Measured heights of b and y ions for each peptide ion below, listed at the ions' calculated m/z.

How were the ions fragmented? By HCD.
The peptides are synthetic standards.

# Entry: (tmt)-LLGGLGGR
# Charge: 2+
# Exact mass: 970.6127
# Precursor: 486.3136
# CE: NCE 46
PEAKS
175.12: 620 <y1+>; 232.14: 90 <y2+>; 289.16: 130 <y3+>; 315.19: 20 <y7++>; 343.25: 730 <b1+>; 402.25: 70 <y4+>; 456.34: 240 <b2+>; 459.27: 100 <y5+>
513.36: 430 <b3+>; 516.29: 300 <y6+>; 570.38: 1000 <b4+>; 629.37: 320 <y7+>; 683.47: 80 <b5+>; 740.49: 70 <b6+>

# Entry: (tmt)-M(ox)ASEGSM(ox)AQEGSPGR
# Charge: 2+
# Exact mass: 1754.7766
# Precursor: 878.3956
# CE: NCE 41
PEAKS
175.12: 410 <y1+>; 232.14: 36 <y2+>; 329.19: 687 <y3+>; 377.21: 181 <b1+>; 416.23: 133 <y4+>; 448.24: 60 <b2+>; 473.25: 1000 <y5+>; 535.27: 72 <b3+>
602.29: 145 <y6+>; 664.32: 72 <b4+>; 721.34: 48 <b5+>; 730.35: 133 <y7+>; 801.38: 422 <y8+>; 808.37: 72 <b6+>; 948.42: 48 <y9+>; 955.41: 36 <b7+>

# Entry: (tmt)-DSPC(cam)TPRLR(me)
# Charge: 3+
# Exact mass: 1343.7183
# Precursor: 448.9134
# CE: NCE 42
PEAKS
189.13: 340 <y1+>; 278.19: 70 <y4++>; 302.22: 90 <y2+>; 328.71: 10 <y5++>; 345.20: 250 <b1+>; 408.73: 10 <y6++>; 432.23: 1000 <b2+>; 457.26: 120 <y7++>
500.77: 280 <y8++>; 522.26: 20 <b7++>; 529.28: 10 <b3+>; 555.37: 40 <y4+>; 656.42: 10 <y5+>; 689.31: 70 <b4+>; 790.36: 10 <b5+>; 816.45: 10 <y6+>

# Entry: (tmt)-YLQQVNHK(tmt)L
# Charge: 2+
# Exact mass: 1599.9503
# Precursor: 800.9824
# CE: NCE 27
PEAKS
393.23: 280 <b1+>; 489.36: 230 <y2+>; 506.32: 240 <b2+>; 604.87: 100 <y8++>; 626.42: 170 <y3+>; 634.38: 220 <b3+>; 735.44: 1000 <b8++>; 740.46: 270 <y4+>
762.43: 190 <b4+>; 839.53: 170 <y5+>; 861.50: 250 <b5+>; 967.59: 150 <y6+>; 975.55: 110 <b6+>; 1095.65: 140 <y7+>; 1112.60: 100 <b7+>; 1208.73: 160 <y8+>

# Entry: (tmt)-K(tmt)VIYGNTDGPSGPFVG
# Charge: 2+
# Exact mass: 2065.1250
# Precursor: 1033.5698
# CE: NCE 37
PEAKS
175.11: 40 <y2+>; 322.18: 30 <y3+>; 419.23: 120 <y4+>; 476.25: 30 <y5+>; 587.43: 670 <b1+>; 660.34: 40 <y7+>; 675.40: 1000 <b8++>; 686.50: 520 <b2+>
703.91: 700 <b9++>; 717.36: 20 <y8+>; 752.43: 80 <b10++>; 795.95: 180 <b11++>; 799.58: 430 <b3+>; 824.46: 170 <b12++>; 872.99: 30 <b13++>; 946.52: 10 <b14++>
962.64: 210 <b4+>; 1019.67: 90 <b5+>; 1133.71: 180 <b6+>; 1234.76: 50 <b7+>; 1349.78: 250 <b8+>; 1406.80: 120 <b9+>; 1590.89: 10 <b11+>; 1647.91: 20 <b12+>

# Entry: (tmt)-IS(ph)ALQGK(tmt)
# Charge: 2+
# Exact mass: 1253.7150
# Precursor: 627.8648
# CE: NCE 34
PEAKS
343.25: 1000 <b1+>; 376.28: 460 <y1+>; 433.30: 890 <y2+>; 510.25: 180 <b2+>; 561.36: 830 <y3+>; 581.29: 100 <b3+>; 674.44: 480 <y4+>; 694.37: 160 <b4+>
745.48: 720 <y5+>; 822.43: 160 <b5+>; 912.48: 80 <y6+>

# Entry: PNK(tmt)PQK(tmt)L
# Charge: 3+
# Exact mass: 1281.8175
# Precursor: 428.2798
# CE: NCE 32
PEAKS
132.10: 30 <y1+>; 212.10: 590 <b2+>; 285.18: 640 <b3++>; 309.21: 20 <y3++>; 333.71: 40 <b4++>; 357.74: 590 <y4++>; 397.74: 40 <b5++>; 489.36: 530 <y2+>
536.37: 630 <y5++>; 569.36: 270 <b3+>; 576.37: 30 <b6++>; 593.39: 560 <y6++>; 617.42: 290 <y3+>; 714.47: 1000 <y4+>